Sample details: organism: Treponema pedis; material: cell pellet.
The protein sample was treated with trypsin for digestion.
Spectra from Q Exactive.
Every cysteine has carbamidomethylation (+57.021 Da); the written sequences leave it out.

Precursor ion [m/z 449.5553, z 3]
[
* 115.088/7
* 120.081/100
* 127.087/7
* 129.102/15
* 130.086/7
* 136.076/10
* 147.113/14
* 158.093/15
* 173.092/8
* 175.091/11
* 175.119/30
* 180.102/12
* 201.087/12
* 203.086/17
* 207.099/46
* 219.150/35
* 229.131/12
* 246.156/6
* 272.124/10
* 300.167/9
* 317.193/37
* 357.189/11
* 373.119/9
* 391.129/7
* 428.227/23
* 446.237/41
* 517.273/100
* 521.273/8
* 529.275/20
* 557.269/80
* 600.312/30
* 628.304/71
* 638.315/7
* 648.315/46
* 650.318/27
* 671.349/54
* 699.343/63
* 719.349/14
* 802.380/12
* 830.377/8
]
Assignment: RAEAEAAMAEAAR
Probability: 99%
Mods: none; Chemical formula: C53H91N19O20S; Calculated monoisotopic mass: 1345.6408 Da; Error: +2.4 ppm; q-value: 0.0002; Source protein: Treponemal membrane protein (TPE_0311, S5ZJS7); Position in protein: 274-286; Neutral mass: 1345.644 Da; Order taken from the database: R1-E3
Ion assignments: y1-NH3 at 158.093, int. AE-CO at 173.092, int. AM-CO at 175.091, y1 at 175.119, int. AE at 201.087, int. AM at 203.086, y2-NH3 at 229.131, y2 at 246.156, int. AEA at 272.124, y3-NH3 at 300.167, y3 at 317.193, b3 at 357.189, b4 at 428.227, y4 at 446.237, y5 at 517.273, a5 at 529.275, b5 at 557.269, a6 at 600.312, b6 at 628.304, y6 at 648.315, a7 at 671.349, b7 at 699.343, y7 at 719.349, b8 at 830.377